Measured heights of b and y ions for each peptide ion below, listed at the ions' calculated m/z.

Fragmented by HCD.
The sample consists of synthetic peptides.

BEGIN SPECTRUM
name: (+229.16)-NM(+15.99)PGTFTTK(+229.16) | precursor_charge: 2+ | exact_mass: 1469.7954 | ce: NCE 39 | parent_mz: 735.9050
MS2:
344.21 ... 1.000 (b1)
376.28 ... 0.440 (y1)
477.32 ... 0.330 (y2)
490.78 ... 0.030 (y7++)
491.25 ... 0.180 (b2)
564.30 ... 0.010 (y8++)
578.37 ... 0.310 (y3)
725.44 ... 0.250 (y4)
746.37 ... 0.020 (b5)
826.49 ... 0.080 (y5)
883.51 ... 0.090 (y6)
893.44 ... 0.020 (b6)
980.56 ... 0.480 (y7)
994.49 ... 0.010 (b7)
END SPECTRUM

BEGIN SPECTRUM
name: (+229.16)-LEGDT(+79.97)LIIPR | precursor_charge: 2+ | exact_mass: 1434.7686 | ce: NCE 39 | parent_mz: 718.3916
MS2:
175.12 ... 0.500 (y1)
272.17 ... 1.000 (y2)
343.25 ... 0.500 (b1)
385.26 ... 0.550 (y3)
472.30 ... 0.360 (b2)
498.34 ... 0.170 (y4)
529.32 ... 0.050 (b3)
611.42 ... 0.340 (y5)
644.35 ... 0.510 (b4)
1051.53 ... 0.040 (b7)
END SPECTRUM

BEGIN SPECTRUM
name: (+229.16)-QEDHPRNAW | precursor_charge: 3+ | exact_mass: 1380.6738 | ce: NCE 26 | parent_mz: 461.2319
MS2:
205.10 ... 0.110 (y1)
276.13 ... 0.020 (y2)
322.17 ... 0.090 (y5++)
358.23 ... 0.040 (b1)
370.18 ... 0.280 (b4++)
390.70 ... 0.100 (y6++)
448.21 ... 0.070 (y7++)
487.27 ... 0.150 (b2)
546.28 ... 0.040 (y4)
553.78 ... 0.140 (b7++)
589.30 ... 0.240 (b8++)
602.30 ... 0.710 (b3)
643.33 ... 1.000 (y5)
739.36 ... 0.110 (b4)
780.39 ... 0.030 (y6)
1024.46 ... 0.020 (y8)
END SPECTRUM

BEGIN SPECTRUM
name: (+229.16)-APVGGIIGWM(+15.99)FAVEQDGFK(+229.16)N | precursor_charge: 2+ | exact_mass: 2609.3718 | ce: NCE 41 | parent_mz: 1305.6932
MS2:
301.21 ... 1.000 (b1)
398.26 ... 0.200 (b2)
490.32 ... 0.230 (y2)
497.33 ... 0.220 (b3)
554.35 ... 0.200 (b4)
611.37 ... 0.620 (b5)
637.39 ... 0.090 (y3)
694.41 ... 0.610 (y4)
724.46 ... 0.530 (b6)
809.44 ... 0.070 (y5)
837.54 ... 0.250 (b7)
894.56 ... 0.200 (b8)
937.49 ... 0.070 (y6)
1066.54 ... 0.080 (y7)
1080.64 ... 0.070 (b9)
1165.61 ... 0.050 (y8)
1236.64 ... 0.030 (y9)
END SPECTRUM